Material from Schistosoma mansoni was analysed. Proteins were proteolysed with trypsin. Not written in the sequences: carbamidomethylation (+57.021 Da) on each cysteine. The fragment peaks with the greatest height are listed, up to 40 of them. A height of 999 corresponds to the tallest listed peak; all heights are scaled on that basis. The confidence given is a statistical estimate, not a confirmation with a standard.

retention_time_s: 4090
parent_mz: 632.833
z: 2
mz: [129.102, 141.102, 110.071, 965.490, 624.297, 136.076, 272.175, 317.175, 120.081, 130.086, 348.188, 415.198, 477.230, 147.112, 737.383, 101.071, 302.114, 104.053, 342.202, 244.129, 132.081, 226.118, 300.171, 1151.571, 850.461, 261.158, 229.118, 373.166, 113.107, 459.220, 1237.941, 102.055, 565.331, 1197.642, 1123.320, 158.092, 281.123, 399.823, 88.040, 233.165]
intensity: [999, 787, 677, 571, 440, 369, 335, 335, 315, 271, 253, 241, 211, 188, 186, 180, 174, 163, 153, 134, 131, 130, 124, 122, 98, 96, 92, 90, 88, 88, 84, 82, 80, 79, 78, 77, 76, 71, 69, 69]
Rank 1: IWDLLFESNK [near certain, 99%]
PTMs: none; Share of listed intensity explained: 60%; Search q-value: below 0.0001
Identified fragments: immonium D at 88.040; immonium E at 102.055; immonium F at 120.081; y1-H2O at 129.102; y1-NH3 at 130.086; y1 at 147.112; int. DL at 229.118; y2-NH3 at 244.129; y2 at 261.158; a2 at 272.175; b2 at 300.171; int. WD at 302.114; int. DLL at 342.202; y3 at 348.188; b3 at 415.198; y4-H2O at 459.220; y4 at 477.230; y5 at 624.297; y6 at 737.383; y7 at 850.461; y8 at 965.490; y9 at 1151.571